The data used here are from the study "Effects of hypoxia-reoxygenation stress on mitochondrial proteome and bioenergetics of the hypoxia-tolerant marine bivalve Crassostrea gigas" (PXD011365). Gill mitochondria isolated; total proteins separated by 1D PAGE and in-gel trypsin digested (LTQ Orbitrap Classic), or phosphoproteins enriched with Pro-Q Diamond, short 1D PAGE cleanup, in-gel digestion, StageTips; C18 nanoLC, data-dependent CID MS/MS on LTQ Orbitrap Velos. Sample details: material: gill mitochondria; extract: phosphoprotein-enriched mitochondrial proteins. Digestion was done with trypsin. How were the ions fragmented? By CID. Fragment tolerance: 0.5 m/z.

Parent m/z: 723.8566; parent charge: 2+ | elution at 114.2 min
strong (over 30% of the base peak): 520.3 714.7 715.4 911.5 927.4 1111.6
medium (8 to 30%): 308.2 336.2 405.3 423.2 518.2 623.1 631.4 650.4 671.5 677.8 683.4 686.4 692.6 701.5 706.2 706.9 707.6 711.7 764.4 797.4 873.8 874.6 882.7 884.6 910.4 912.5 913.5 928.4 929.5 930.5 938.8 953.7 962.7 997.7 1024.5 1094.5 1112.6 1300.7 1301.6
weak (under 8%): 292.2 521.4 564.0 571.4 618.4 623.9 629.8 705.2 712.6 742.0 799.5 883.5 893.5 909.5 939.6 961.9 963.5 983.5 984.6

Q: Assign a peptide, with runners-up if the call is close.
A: (+57.02)-MFSLNNYPYIK [fairly high]

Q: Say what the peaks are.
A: 520.3 y_4; 683.4 y_5; 797.4 y_6; 911.5 y_7; 1111.6 y_9; 629.8 y_10++; 336.2 b_2; 650.4 b_5; 764.4 b_6; 927.4 b_7; 1300.7 b_10; 893.5 y_7-H2O; 909.5 b_7-H2O; 910.4 b_7-NH3; 308.2 a_2; 405.3 y_3-H2O or b_3-H2O; 423.2 b_3 or y_3; 1024.5 y_8 or b_8; 714.7 precursor-H2O++; 521.4 y_4 13C; 912.5 y_7 13C; 928.4 b_7 13C; 1112.6 y_9 13C; 1301.6 b_10 13C

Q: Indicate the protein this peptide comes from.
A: Uncharacterized protein (CGI_10010434, K1QE43), residues 20 to 30; number of other genes with the same peptide: 2.

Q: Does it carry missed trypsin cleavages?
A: No missed sites.

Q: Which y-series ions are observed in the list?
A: y4, y5, y6, y7, y9 and y10.

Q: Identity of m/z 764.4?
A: Assignment for m/z 764.4: b_6, i.e. the first 6 residues (MFSLNN), charge 1+.